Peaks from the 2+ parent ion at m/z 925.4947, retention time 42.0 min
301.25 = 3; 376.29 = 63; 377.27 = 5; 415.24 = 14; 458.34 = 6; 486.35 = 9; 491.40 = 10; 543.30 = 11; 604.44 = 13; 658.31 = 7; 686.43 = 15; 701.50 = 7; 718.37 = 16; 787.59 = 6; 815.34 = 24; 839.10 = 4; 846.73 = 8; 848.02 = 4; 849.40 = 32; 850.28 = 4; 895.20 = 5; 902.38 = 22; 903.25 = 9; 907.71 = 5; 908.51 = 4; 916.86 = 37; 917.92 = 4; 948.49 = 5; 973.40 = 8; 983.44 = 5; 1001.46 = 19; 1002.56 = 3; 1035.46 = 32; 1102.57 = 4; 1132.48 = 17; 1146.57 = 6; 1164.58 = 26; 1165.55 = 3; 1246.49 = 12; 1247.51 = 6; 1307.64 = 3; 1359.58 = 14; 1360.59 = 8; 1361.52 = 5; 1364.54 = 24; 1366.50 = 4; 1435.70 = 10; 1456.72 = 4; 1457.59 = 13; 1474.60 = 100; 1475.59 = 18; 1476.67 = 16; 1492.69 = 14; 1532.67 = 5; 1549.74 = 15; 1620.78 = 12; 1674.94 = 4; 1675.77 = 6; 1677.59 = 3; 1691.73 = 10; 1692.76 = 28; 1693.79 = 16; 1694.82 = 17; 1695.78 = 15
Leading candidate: [+229.1629]-ANAGE[+14.0157]ESVMNLDK[+229.1629]
Reliability: highly likely, 90%
Other candidates: none in contention
Monoisotopic mass: 1848.9657 Da
Mass error: +4.9 ppm
Bonds covered: 12 of 12
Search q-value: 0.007
From protein: Succinate dehydrogenase [ubiquinone] flavoprotein subunit, mitochondrial (Sdha, Q8K2B3)
Residues: 486-498
Protein's organism: Mus musculus
Order taken from the database: none
What each peak is: y(1) at 376.29; y(2) at 491.40; y(3) at 604.44; y(4) at 718.37; y(5) at 849.40; y(6) at 948.49; y(7) at 1035.46; y(8) at 1164.58; y(9) at 1307.64; y(10) at 1364.54; y(11) at 1435.70; y(12) at 1549.74; b(1) at 301.25; b(2) at 415.24; b(3) at 486.35; b(4) at 543.30; b(5) at 686.43; b(6) at 815.34; b(7) at 902.38; b(8) at 1001.46; b(9) at 1132.48; b(10) at 1246.49; b(11) at 1359.58; b(12) at 1474.60; y(8)-H2O at 1146.57; y(12)-NH3 at 1532.67; b(8)-H2O at 983.44; b(12)-H2O at 1456.72; b(12)-NH3 at 1457.59; a(3) at 458.34; a(5) at 658.31; a(8) at 973.40; p-H2O++ at 916.86; y(1) iso1 at 377.27; y(5) iso1 at 850.28; b(7) iso1 at 903.25; b(8) iso1 at 1002.56; y(8) iso1 at 1165.55; b(10) iso1 at 1247.51; b(11) iso1 at 1360.59; b(12) iso1 at 1475.59

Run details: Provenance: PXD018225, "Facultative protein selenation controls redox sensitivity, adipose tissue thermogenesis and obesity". Sample origin: Mus musculus. The protease here was trypsin. For these measurements the instrument was LTQ Orbitrap Velos and fragmentation was done by CID. The fragment scans are low resolution (about ±0.5 m/z).